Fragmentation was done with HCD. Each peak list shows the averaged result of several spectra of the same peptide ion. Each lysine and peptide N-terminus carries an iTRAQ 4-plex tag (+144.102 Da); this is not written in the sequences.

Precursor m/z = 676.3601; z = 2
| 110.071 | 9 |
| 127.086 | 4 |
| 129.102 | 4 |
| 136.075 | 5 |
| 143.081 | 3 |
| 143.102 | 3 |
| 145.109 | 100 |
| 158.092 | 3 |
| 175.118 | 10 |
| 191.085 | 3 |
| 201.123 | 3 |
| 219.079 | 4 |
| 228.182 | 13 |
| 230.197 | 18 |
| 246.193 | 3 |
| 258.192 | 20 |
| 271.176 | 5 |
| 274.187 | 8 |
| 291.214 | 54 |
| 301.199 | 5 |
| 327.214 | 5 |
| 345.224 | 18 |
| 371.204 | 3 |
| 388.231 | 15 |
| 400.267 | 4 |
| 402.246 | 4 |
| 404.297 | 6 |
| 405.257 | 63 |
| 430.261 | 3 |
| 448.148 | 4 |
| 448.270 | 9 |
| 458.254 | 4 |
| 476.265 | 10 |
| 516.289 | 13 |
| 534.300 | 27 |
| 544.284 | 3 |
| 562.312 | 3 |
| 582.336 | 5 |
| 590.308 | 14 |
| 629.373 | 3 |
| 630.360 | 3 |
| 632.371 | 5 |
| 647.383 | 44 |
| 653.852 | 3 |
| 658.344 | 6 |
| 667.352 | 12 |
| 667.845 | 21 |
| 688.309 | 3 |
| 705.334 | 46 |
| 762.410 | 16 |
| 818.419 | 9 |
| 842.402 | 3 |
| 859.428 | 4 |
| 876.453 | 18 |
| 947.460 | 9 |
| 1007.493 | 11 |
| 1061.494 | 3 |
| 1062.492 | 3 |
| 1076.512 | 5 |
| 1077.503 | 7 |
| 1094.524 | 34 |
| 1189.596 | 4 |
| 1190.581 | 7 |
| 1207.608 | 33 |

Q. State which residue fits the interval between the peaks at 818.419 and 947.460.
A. Observed 129.041, residue mass 129.043, matched to glutamate (E).

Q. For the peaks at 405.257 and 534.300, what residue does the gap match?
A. Difference 129.043, in line with glutamate (E) (residue mass 129.043).

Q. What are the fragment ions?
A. y1+ 291.21, y2+ 405.26, y3+ 534.30, y4+ 647.38, y5+ 762.41, y6+ 876.45, y7+ 1007.49, y8+ 1094.52, b1+ 258.19, b2+ 345.22, b3+ 476.27, b4+ 590.31, b5+ 705.33, b6+ 818.42, b7+ 947.46, b8+ 1061.49, y1-NH3+ 274.19, y2-NH3+ 388.23, y3-H2O+ 516.29, y4-H2O+ 629.37, y4-NH3+ 630.36, y6-NH3+ 859.43, y8-H2O+ 1076.51, y8-NH3+ 1077.50, b2-H2O+ 327.21, b3-H2O+ 458.25, b5-NH3+ 688.31, a1+ 230.20, a3+ 448.27, a4+ 562.31, p-H2O++ 667.35, p-NH3++ 667.85, internal SM-CO 191.09, internal SM 219.08, internal SMND 448.15, intact tag 145.11, b8+ M+1 1062.49

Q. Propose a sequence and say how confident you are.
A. LSMNDLENK 99%

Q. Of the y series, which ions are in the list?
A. y1, y2, y3, y4, y5, y6, y7 and y8.

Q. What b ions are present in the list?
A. b1, b2, b3, b4, b5, b6, b7 and b8.

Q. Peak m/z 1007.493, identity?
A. The ion at m/z 1007.493 is y7+, corresponding to the last 7 residues (MNDLENK), charge 1+.